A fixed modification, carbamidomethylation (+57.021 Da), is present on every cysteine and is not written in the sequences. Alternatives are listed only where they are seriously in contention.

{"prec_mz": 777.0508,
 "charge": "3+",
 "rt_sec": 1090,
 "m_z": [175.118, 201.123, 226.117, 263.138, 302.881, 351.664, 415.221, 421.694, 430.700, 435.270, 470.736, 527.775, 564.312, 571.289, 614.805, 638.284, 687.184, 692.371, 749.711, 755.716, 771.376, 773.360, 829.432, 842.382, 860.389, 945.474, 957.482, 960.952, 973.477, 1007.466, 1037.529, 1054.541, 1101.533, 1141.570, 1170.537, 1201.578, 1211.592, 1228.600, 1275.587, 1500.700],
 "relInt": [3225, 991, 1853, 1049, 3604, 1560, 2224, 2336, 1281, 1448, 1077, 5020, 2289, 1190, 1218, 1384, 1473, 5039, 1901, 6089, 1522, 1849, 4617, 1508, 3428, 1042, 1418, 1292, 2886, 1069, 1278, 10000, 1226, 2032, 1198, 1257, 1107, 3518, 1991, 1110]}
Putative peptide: [+42.0106]-IRENM[+15.9949]ASLQSSPQHQELFR (0.85)
Molecular formula: C98H157N31O33S | Calculated monoisotopic mass: 2328.1281 Da | Matched intensity: 84% | Bond coverage: 13 of 18 | Organism: Mus musculus
Marked peaks: y8 = 1054.541, precursor-CH4SO^3+ = 755.716, y5 = 692.371, y8^2+ = 527.775, y6 = 829.432, y10 = 1228.600, b7 = 860.389, y1 = 175.118, b8 = 973.477, b7-H2O^2+ = 421.694, y4 = 564.312, y6^2+ = 415.221, y9 = 1141.570, b11 = 1275.587, int. PQ = 226.117, b6 = 773.360, b5^2+ = 351.664, precursor-NH3^3+ = 771.376, b7-H2O = 842.382, y3 = 435.270, y7 = 957.482, b7^2+ = 430.700, b9-CH4SO = 1037.529, b9 = 1101.533, y10^2+ = 614.805, y9^2+ = 571.289, b13 = 1500.700, y10-NH3 = 1211.592, y7-NH3^2+ = 470.736, a8 = 945.474, int. SL = 201.123

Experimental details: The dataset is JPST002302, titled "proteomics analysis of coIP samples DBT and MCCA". Organism of origin: Mus musculus. Experimental condition: genotype: wild type; treatment: anti-MCCA antibody pull-down. Proteolysis was carried out with trypsin. Precursors were fragmented using HCD; instrument: Q Exactive.